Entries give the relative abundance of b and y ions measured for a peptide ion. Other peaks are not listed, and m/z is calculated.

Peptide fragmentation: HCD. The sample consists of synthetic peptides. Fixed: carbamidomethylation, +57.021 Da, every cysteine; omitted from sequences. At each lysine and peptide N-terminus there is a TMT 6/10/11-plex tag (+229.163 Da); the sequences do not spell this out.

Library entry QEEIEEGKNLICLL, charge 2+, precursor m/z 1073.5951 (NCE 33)
358.229 38 b(1)
487.271 29 b(2)
616.314 36 b(3)
701.385 22 b(8)^2+
729.398 19 b(4)
758.406 71 b(9)^2+
814.948 100 b(10)^2+
858.441 20 b(5)
871.490 89 b(11)^2+
951.506 64 b(12)^2+
987.483 18 b(6)
1008.048 29 b(13)^2+
1159.707 17 y(8)
1288.750 6 y(9)
1417.792 5 y(10)

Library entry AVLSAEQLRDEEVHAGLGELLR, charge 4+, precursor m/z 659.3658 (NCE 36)
175.119 8 y(1)
288.203 1 y(2)
301.207 1 b(1)
400.276 1 b(2)
401.287 4 y(3)
483.280 12 y(9)^2+
513.360 4 b(3)
530.330 1 y(4)
532.814 3 y(10)^2+
587.351 18 y(5)
599.361 2 b(9)^2+
600.392 3 b(4)
602.990 16 b(14)^3+
626.669 6 b(15)^3+
645.676 13 b(16)^3+
656.875 7 b(10)^2+
671.429 3 b(5)
700.435 9 y(6)
702.378 1 b(18)^3+
721.396 11 b(11)^2+
745.392 5 b(19)^3+
745.729 5 y(20)^3+
757.457 41 y(7)
783.087 3 b(20)^3+
785.917 100 b(12)^2+
800.472 4 b(6)
828.494 43 y(8)
835.452 99 b(13)^2+
903.981 4 b(14)^2+
965.553 5 y(9)
1118.090 1 y(20)^2+

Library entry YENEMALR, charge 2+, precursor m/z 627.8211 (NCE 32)
175.119 100 y(1)
393.234 20 b(1)
490.281 40 y(4)
522.276 30 b(2)
636.319 20 b(3)
733.366 30 y(6)
765.362 100 b(4)
862.409 30 y(7)
896.402 60 b(5)
967.439 100 b(6)
1080.523 40 b(7)

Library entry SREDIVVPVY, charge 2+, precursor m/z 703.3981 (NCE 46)
182.081 6 y(1)
281.150 6 y(2)
317.202 3 b(1)
378.202 3 y(3)
415.732 28 b(5)^2+
465.266 19 b(6)^2+
473.303 6 b(2)
602.346 6 b(3)
717.373 100 b(4)
830.457 28 b(5)
929.525 16 b(6)

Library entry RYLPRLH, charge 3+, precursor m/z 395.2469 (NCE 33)
156.077 100 y(1)
193.639 58 b(1)^2+
261.661 12 y(4)^2+
269.161 19 y(2)
275.171 16 b(2)^2+
331.713 31 b(3)^2+
380.239 34 b(4)^2+
386.271 15 b(1)
399.735 2 y(6)^2+
425.262 9 y(3)
458.290 27 b(5)^2+
522.315 83 y(4)
549.335 3 b(2)
635.399 12 y(5)
662.419 7 b(3)
759.471 3 b(4)
798.462 10 y(6)

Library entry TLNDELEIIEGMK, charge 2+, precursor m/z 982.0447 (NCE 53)
331.218 100 b(1)
376.276 28 y(1)
444.302 30 b(2)
507.316 5 y(2)
558.345 20 b(3)
564.338 10 y(3)
673.372 86 b(4)
693.380 4 y(4)
802.414 38 b(5)
806.464 2 y(5)
915.498 9 b(6)
1044.541 6 b(7)

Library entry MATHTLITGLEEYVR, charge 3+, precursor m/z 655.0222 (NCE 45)
175.119 30 y(1)
274.187 4 y(2)
335.681 40 b(4)^2+
361.211 22 b(1)
386.205 28 b(5)^2+
432.248 47 b(2)
437.251 12 y(3)
442.747 2 b(6)^2+
533.295 100 b(3)
566.293 11 y(4)
670.354 10 b(4)
695.336 5 y(5)
771.402 2 b(5)
808.420 3 y(6)
865.441 11 y(7)
966.489 16 y(8)
1079.573 9 y(9)
1192.657 4 y(10)
1293.705 1 y(11)